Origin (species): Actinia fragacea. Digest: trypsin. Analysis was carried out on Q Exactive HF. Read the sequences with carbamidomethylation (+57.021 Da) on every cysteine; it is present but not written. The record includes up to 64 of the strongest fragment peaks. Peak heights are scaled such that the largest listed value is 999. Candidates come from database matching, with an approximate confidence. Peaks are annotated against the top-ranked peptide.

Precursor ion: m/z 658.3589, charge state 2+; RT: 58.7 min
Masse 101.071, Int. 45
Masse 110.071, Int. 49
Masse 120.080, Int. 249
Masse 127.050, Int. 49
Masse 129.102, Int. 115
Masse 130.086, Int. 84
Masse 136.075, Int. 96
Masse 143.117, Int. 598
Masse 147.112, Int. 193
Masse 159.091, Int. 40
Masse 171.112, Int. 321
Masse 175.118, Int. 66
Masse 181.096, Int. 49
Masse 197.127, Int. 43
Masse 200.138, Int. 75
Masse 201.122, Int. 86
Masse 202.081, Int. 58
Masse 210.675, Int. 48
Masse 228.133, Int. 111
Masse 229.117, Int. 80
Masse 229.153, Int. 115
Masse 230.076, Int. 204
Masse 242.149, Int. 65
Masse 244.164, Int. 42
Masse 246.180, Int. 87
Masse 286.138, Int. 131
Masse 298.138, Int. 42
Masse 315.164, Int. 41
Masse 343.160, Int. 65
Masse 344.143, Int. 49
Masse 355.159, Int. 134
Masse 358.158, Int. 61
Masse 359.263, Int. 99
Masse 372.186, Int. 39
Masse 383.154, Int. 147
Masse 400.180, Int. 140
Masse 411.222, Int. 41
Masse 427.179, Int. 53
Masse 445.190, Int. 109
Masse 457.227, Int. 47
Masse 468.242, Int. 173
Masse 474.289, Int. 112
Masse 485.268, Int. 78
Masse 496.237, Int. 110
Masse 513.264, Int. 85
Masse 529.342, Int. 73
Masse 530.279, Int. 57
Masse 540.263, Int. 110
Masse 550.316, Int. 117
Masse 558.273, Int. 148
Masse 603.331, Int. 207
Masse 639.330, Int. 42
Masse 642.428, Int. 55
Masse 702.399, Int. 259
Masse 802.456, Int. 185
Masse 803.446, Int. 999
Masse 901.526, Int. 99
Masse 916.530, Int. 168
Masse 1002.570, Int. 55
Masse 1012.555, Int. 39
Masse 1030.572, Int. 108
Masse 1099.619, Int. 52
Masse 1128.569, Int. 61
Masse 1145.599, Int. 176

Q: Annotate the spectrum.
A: y1 +K (147.112) | y2 +V (246.180) | y3 +L (359.263) | y4 +D (474.289) | y5 +E (603.331) | y6 +V (702.399) | y7 +T (803.446) | y8 +I (916.530) | y9 +N (1030.572) | y10 +D (1145.599) | b2 +GL (171.112) | b3 +D (286.138) | b4 +N (400.180) | b5 +I (513.264) | y1-H2O (129.102) | y1-NH3 (130.086) | y2-NH3 (229.153) | y9-H2O (1012.555) | y10-NH3 (1128.569) | b4-NH3 (383.154) | b5-NH3 (496.237) | a2 (143.117) | a4 (372.186) | a5 (485.268) | internal NI-CO (200.138) | internal TV (201.122) | internal DN-CO (202.081) | internal NI (228.133) | internal LD (229.117) | internal DN (230.076) | internal LDN (343.160) | internal VED (344.143) | internal EDL (358.158) | internal TVED (445.190) | internal VEDL (457.227)

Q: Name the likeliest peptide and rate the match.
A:
- GLDNITVEDLVK (0.99)